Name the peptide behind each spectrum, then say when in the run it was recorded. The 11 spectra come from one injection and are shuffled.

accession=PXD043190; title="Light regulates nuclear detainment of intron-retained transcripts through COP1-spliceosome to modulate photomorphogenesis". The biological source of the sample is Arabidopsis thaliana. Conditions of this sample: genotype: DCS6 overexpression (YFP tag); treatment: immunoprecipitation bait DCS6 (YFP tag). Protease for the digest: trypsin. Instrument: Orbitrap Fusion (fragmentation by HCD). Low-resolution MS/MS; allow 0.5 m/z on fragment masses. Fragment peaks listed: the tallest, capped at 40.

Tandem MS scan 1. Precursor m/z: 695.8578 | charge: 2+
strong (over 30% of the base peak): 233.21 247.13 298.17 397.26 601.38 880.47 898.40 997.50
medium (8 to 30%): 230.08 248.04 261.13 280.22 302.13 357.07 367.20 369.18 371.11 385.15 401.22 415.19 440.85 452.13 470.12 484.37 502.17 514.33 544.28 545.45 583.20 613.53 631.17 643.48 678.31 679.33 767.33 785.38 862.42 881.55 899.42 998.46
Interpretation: VADDLSPSIVFID
Reliability: 0.99
Matched peaks:
- 247.13: y2
- 898.40: b9
- 997.50: b10
- 880.47: b9-H2O
- 601.38: b6
- 899.42: b9 13C
- 785.38: b8
- 881.55: b9-H2O 13C
- 583.20: b6-H2O
- 230.08: y2-NH3
- 998.46: b10 13C
- 767.33: b8-H2O
- 514.33: b5
- 401.22: b4
RT: 78.2 min

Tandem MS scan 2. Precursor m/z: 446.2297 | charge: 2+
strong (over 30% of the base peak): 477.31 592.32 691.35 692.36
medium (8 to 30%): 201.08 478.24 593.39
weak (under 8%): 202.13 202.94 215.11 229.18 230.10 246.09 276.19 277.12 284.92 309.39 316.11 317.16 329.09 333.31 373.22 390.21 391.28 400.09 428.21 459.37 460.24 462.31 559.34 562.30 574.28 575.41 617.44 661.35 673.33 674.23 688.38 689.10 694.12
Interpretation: SIVDSGSAR
Reliability: 0.99
Matched peaks:
- 691.35: y7
- 477.31: y5
- 592.32: y6
- 692.36: y7 13C
- 201.08: b2
- 593.39: y6 13C
- 478.24: y5 13C
- 390.21: y4
- 574.28: y6-H2O
- 673.33: y7-H2O
- 373.22: y4-NH3
- 229.18: y2-NH3
- 460.24: y5-NH3
RT: 24.2 min

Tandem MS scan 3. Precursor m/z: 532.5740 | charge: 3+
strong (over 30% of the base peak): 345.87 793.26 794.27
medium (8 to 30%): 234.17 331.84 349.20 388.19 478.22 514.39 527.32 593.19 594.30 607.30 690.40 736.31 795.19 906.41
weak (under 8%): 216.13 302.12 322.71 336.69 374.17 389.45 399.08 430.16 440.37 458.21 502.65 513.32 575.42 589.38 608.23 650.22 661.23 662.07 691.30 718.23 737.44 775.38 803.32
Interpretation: YKDGEPLGEEEDSK
Reliability: 0.99
Matched peaks:
- 793.26: y7
- 345.87: b6++
- 794.27: y7 13C
- 593.19: b5
- 234.17: y2
- 607.30: y5
- 388.19: y7-H2O++
- 736.31: y6
- 349.20: y3
- 690.40: b6
- 478.22: y4
- 594.30: b5 13C
- 906.41: y8
- 803.32: b7
- 608.23: y5 13C
- 737.44: y6 13C
- 718.23: y6-H2O
- 216.13: y2-H2O
- 691.30: b6 13C
RT: 27.1 min

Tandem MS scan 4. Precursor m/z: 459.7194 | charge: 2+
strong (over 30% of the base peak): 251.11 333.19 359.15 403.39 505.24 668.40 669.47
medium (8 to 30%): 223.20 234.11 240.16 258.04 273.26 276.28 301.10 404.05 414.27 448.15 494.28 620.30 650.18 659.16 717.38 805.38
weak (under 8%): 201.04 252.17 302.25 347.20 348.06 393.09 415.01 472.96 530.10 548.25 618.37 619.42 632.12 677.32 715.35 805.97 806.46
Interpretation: IHYGDGEK
Reliability: 0.99
Matched peaks:
- 403.39: y7++
- 668.40: y6
- 251.11: b2
- 669.47: y6 13C
- 505.24: y5
- 333.19: y3
- 234.11: b2-NH3
- 223.20: a2
- 805.38: y7
- 276.28: y2
- 414.27: b3
- 448.15: y4
RT: 18.5 min

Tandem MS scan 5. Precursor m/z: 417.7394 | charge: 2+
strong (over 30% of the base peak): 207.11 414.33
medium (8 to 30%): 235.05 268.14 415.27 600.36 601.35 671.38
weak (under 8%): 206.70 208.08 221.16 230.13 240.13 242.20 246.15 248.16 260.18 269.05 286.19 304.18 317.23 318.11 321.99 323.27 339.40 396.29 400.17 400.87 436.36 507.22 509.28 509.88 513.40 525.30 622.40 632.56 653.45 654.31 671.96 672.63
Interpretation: YASVPGLK
Reliability: 0.99
Matched peaks:
- 414.33: y4
- 207.11: a2
- 671.38: y7
- 415.27: y4 13C
- 600.36: y6
- 235.05: b2
- 601.35: y6 13C
- 260.18: y2
- 317.23: y3
- 304.18: b3-H2O
- 513.40: y5
- 396.29: y4-H2O
- 321.99: b3
- 653.45: y7-H2O
- 242.20: y2-H2O
RT: 38.1 min

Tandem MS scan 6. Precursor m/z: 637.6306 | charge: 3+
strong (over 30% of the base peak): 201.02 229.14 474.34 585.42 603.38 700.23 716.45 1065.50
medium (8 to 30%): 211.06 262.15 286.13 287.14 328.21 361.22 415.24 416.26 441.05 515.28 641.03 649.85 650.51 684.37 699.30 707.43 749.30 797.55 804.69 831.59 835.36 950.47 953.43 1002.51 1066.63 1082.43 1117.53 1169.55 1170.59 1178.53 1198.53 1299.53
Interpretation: GEVEVVESEGEDHVFHL
Reliability: 0.99
Matched peaks:
- 585.42: y10++
- 286.13: b3
- 1169.55: y10
- 641.03: y11-H2O++
- 649.85: y11++
- 749.30: y13++ or y6-H2O
- 953.43: y8
- 515.28: y4
- 415.24: b4 or b8++
- 1170.59: y10 13C
- 1082.43: y9
RT: 59.7 min

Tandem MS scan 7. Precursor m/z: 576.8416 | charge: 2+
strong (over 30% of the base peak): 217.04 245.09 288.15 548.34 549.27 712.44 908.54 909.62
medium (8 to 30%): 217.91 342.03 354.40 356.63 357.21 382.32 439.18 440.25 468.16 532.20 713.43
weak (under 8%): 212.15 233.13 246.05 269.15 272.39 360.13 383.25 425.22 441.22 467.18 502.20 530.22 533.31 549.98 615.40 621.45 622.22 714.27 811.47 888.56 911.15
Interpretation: PFPVPIVDLR
Reliability: 0.99
Matched peaks:
- 908.54: y8
- 712.44: y6
- 909.62: y8 13C
- 217.04: a2
- 245.09: b2
- 288.15: y2
- 713.43: y6 13C
- 356.63: y6++
- 342.03: b3
- 811.47: y7
- 502.20: y4
- 441.22: b4
- 615.40: y5
RT: 70.5 min

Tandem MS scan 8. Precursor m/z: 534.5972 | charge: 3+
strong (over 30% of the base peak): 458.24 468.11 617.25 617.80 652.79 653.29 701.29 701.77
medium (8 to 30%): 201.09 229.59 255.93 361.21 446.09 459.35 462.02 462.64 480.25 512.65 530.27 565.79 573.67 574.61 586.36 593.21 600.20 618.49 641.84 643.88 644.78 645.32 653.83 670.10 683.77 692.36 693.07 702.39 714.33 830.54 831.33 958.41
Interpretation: SIPASSTENEKPGER
Reliability: 0.99
Matched peaks:
- 468.11: y13+++
- 458.24: y4
- 617.25: y11++
- 653.29: y12++
- 701.29: y13++
- 586.36: y5
- 692.36: y13-H2O++
- 958.41: y8
- 714.33: b14++
- 361.21: y3
- 530.27: y9++
- 201.09: b2
- 459.35: y4 13C
- 573.67: y10++
- 643.88: y12-H2O++
- 229.59: y4++
RT: 23.4 min

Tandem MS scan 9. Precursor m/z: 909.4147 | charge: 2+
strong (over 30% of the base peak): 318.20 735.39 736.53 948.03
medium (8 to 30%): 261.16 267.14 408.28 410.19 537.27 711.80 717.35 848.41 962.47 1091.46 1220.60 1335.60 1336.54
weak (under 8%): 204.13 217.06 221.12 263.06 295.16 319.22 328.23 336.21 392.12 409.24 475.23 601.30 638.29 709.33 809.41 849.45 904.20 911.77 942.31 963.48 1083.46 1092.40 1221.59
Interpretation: STFFDEENLPTEFGGK
Reliability: 0.99
Matched peaks:
- 735.39: y7
- 736.53: y7 13C
- 318.20: b3-H2O
- 408.28: y4
- 261.16: y3
- 962.47: y9
- 1335.60: y12
- 848.41: y8
- 1220.60: y11
- 1336.54: y12 13C
- 1091.46: y10
- 717.35: y7-H2O
- 537.27: y5
- 1092.40: y10 13C
- 963.48: y9 13C
- 709.33: b6-H2O
- 336.21: b3
- 638.29: y6
- 849.45: y8 13C
- 204.13: y2
- 409.24: y4 13C
- 1083.46: b9
- 942.31: a8
- 1221.59: y11 13C
RT: 66.1 min

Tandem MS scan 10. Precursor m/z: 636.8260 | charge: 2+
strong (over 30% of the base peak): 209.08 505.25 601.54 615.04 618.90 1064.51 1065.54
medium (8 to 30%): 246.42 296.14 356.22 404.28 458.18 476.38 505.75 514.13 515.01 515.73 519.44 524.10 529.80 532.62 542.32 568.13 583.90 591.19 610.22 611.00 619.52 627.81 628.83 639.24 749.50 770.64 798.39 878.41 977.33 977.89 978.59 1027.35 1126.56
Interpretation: AHSVEHHTQVK
Reliability: 0.99
Matched peaks:
- 209.08: b2
- 601.54: y10++
- 1064.51: y9
- 749.50: y6
- 1126.56: b10
- 296.14: b3
- 878.41: y7
- 356.22: y3-H2O
- 524.10: b5 or y9-H2O++
- 627.81: parent-H2O++
- 798.39: b7
- 1027.35: b9
- 458.18: y4-NH3
RT: 14.9 min

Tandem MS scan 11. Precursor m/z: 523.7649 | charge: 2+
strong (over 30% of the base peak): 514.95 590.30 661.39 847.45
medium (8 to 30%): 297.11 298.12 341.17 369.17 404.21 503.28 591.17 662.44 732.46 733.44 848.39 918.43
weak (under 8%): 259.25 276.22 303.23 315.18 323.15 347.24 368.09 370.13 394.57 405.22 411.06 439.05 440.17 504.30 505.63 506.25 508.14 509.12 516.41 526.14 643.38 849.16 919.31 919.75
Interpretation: QADAASVGATR
Reliability: 0.99
Matched peaks:
- 514.95: parent-H2O++
- 590.30: y6
- 847.45: y9
- 661.39: y7
- 848.39: y9 13C
- 732.46: y8
- 404.21: y4
- 369.17: b4-NH3
- 591.17: y6 13C
- 298.12: b3-NH3
- 503.28: y5
- 733.44: y8 13C
- 918.43: y10
- 662.44: y7 13C
- 297.11: b3-H2O
- 370.13: b4-NH3 13C
- 368.09: b4-H2O
- 440.17: b5-NH3
- 504.30: y5 13C
- 276.22: y2
- 315.18: b3
- 405.22: y4 13C
- 347.24: y3
- 919.31: y10 13C
- 526.14: b6-H2O
RT: 22.2 min